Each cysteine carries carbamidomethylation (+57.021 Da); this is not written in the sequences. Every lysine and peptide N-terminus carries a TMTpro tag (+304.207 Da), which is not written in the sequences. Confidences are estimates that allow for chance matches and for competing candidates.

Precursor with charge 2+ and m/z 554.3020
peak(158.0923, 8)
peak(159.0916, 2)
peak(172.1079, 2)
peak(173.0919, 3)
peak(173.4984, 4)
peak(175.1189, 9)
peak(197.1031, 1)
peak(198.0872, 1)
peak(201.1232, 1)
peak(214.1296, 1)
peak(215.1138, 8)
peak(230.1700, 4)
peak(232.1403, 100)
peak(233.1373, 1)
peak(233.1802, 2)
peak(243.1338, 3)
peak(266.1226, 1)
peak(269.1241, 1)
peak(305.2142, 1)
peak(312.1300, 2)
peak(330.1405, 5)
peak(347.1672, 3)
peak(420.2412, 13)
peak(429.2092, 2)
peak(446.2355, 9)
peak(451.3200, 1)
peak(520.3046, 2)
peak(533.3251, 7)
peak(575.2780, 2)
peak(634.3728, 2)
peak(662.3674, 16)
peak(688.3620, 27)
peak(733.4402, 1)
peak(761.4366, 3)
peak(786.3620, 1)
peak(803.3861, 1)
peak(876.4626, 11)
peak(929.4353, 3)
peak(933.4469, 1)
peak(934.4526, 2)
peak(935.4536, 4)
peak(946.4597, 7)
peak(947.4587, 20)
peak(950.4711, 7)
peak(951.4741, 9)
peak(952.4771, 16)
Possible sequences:
#1 DLEVDGR - 0.99
Modifications: only the fixed ones
Mass error: +0.2 ppm
Intensity explained: 70%
From protein: small monomeric GTPase (Rab9b, D3ZP15)
Residues: 48-54
Organism: Rattus norvegicus
Peaks accounted for: 175.1189 y1, 232.1403 y2, 347.1672 y3, 446.2355 y4, 575.2780 y5, 688.3620 y6, 420.2412 b1, 533.3251 b2, 662.3674 b3, 761.4366 b4, 876.4626 b5, 158.0923 y1-NH3, 214.1296 y2-H2O, 215.1138 y2-NH3, 330.1405 y3-NH3, 429.2092 y4-NH3, 634.3728 a3, 733.4402 a4, 243.1338 int. LE, 305.2142 cleaved tag

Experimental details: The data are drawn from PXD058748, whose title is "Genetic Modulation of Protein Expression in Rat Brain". Source species: Rattus norvegicus. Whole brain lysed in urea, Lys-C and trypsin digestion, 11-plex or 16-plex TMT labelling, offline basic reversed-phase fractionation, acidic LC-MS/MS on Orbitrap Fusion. Sample conditions: material: whole brain. Enzyme used for proteolysis: trypsin. Peptides were fragmented with HCD and the spectra were recorded on Orbitrap Fusion.